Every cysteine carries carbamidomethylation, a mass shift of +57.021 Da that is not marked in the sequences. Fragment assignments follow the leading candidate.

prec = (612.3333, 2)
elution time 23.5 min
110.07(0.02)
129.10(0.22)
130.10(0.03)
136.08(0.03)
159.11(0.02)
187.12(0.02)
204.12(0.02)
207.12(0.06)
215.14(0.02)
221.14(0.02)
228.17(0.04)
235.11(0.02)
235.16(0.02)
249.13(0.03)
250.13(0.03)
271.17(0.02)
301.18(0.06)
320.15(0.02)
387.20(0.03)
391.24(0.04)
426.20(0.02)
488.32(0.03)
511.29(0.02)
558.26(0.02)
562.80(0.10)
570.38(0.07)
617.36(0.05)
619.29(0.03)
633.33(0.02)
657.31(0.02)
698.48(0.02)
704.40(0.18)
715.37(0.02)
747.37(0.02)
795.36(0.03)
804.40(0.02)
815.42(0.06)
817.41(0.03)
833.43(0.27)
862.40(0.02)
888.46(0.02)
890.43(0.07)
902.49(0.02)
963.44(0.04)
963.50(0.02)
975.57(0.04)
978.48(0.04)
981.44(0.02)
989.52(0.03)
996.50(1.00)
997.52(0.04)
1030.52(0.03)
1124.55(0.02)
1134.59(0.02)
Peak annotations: 488.32: y4 | 617.36: y5 | 704.40: y6 | 833.43: y7 | 996.50: y8 | 562.80: y9^2 | 228.17: b2 | 391.24: b3 | 815.42: y7-H2O | 978.48: y8-H2O | 136.08: imm. Y
Ranked matches:
- VKYESELSIR (0.99)
Chemical formula: C54H90N14O18 | Monoisotopic mass: 1222.6558 Da | Precursor error: -3.0 ppm | Share of listed intensity explained: 57% | Observed mass: 1222.652 Da | Residues the ladder does not order: L7-R10

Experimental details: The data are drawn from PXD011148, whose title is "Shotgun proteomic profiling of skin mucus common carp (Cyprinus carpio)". The sample was prepared from Cyprinus carpio. Sample details: material: skin mucus; treatment: Ichthyophthirius multifiliis exposure by cohabitation; time: 1 day post-exposure; group: exposed 1 day. Digest: trypsin. The measurements were made on TripleTOF 5600.